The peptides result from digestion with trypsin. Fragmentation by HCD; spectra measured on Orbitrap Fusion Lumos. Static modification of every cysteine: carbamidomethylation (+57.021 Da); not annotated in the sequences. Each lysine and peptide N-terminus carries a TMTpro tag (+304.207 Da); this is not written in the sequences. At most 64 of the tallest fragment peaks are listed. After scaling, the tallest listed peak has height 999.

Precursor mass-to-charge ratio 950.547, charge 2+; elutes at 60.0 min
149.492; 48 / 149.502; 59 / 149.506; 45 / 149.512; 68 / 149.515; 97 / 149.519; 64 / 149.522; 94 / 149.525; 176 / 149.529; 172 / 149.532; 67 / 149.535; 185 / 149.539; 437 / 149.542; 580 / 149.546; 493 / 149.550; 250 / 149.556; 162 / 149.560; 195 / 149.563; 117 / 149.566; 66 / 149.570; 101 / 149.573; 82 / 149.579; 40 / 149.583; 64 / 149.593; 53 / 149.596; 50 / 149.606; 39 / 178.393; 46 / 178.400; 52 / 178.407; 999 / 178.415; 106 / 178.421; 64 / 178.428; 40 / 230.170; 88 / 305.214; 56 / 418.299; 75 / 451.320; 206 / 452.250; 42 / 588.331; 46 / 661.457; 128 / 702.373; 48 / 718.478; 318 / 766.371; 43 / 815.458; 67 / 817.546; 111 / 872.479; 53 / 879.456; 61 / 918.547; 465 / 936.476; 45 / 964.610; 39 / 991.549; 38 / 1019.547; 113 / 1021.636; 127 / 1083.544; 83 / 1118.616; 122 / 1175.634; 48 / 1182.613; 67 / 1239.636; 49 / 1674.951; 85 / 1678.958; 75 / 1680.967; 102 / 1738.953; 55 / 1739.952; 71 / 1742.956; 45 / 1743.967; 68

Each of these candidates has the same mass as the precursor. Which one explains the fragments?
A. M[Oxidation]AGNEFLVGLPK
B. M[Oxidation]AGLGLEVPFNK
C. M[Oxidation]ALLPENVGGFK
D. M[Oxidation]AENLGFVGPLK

M[Oxidation]AENLGFVGPLK, listed as D.

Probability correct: 0.99
Peak identities: 305.214 cleaved tag, 451.320 y1, 452.250 b1, 588.331 b3-64, 661.457 y3, 702.373 b4-64, 718.478 y4, 766.371 b4, 815.458 b5-64, 817.546 y5, 872.479 b6-64, 879.456 b5, 918.547 parent-64(2+), 936.476 b6, 964.610 y6, 1019.547 b7-64, 1021.636 y7, 1083.544 b7, 1118.616 b8-64, 1175.634 b9-64, 1182.613 b8, 1239.636 b9